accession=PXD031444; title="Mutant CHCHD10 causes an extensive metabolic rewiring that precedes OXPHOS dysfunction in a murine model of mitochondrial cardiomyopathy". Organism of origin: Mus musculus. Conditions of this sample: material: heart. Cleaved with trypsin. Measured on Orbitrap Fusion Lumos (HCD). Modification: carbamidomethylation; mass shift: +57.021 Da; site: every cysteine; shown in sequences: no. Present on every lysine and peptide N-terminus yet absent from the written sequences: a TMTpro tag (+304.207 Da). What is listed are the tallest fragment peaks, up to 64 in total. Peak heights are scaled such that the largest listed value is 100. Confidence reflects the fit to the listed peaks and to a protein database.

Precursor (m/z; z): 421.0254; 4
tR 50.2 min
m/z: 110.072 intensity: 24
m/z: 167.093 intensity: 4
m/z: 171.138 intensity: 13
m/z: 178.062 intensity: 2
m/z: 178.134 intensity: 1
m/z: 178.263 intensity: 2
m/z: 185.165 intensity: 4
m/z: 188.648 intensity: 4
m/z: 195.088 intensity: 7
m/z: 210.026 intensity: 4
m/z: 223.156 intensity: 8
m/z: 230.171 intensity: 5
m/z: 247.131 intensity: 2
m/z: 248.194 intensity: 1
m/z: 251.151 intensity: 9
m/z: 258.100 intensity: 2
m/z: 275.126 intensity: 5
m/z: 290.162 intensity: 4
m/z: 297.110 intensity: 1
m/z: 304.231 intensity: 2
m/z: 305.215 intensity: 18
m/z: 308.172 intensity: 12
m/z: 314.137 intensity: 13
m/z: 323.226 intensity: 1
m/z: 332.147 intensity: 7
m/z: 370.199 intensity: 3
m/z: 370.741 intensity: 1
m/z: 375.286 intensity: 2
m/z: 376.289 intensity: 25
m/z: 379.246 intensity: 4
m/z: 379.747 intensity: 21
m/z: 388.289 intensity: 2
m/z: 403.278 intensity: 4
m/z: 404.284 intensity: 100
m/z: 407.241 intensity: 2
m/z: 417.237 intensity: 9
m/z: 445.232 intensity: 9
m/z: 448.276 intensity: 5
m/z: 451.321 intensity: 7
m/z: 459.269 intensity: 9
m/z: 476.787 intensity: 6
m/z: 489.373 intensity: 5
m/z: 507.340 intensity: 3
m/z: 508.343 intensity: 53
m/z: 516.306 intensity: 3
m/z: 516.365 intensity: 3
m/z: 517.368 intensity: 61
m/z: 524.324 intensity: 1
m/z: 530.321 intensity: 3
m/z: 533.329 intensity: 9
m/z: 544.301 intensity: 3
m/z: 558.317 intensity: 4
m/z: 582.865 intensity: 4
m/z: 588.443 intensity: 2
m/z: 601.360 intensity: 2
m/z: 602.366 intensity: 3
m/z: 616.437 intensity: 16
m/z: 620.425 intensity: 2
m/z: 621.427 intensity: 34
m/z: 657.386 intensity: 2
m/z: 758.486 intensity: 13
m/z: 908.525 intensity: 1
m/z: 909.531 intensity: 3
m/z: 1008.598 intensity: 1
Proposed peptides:
- VIVLGHHLGK (99%)
Modifications: only the fixed ones; Elemental formula: C66[13C]14H135N17[15N]4O17; Matched intensity: 79%; Backbone bonds with an ion: 9 of 9; Peptide ends: one end was not made by the enzyme
Fragment assignments: 451.321 [y1], 508.343 [y2], 621.427 [y3], 758.486 [y4], 379.747 [y4(2+)], 448.276 [y5(2+)], 476.787 [y6(2+)], 533.329 [y7(2+)], 582.865 [y8(2+)], 404.284 [b1], 517.368 [b2], 616.437 [b3], 376.289 [a1], 489.373 [a2], 588.443 [a3], 167.093 [internal GH-CO], 195.088 [internal GH], 223.156 [internal HL-CO], 247.131 [internal HH-CO], 251.151 [internal HL], 275.126 [internal HH], 308.172 [internal LGH], 332.147 [internal GHH], 407.241 [internal VLGH], 445.232 [internal LGHH], 110.072 [H immonium], 305.215 [intact tag]